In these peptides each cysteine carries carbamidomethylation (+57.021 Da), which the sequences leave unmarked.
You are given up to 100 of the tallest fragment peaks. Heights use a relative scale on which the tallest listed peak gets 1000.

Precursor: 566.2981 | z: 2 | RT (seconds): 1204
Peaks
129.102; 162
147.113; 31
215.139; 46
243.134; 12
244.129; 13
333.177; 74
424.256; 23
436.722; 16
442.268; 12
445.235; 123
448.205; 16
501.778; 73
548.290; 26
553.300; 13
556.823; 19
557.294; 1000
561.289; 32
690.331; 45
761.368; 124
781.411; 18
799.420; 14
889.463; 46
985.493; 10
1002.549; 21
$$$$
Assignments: 147.113: y1, 333.177: y3, 448.205: y4, 561.289: y5, 690.331: y6, 761.368: y7, 889.463: y8, 445.235: y8^2, 1002.549: y9, 501.778: y9^2, 243.134: b2, 442.268: b4, 799.420: b7, 985.493: b9, 129.102: y1-18, 436.722: y8-17^2, 424.256: b4-18, 553.300: b5-18, 781.411: b7-18, 215.139: a2, 557.294: precursor-18^2
Candidates, best first:
  ELKAELDGEK [0.99]
Modified residues: none
Precursor error: -0.2 ppm
Intensity explained: 97%
Cleavages seen: 8 of 9

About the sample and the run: Conditions of this sample: run type: standard. Fragmentation = HCD. No biological sample was used; the peptides were synthesised.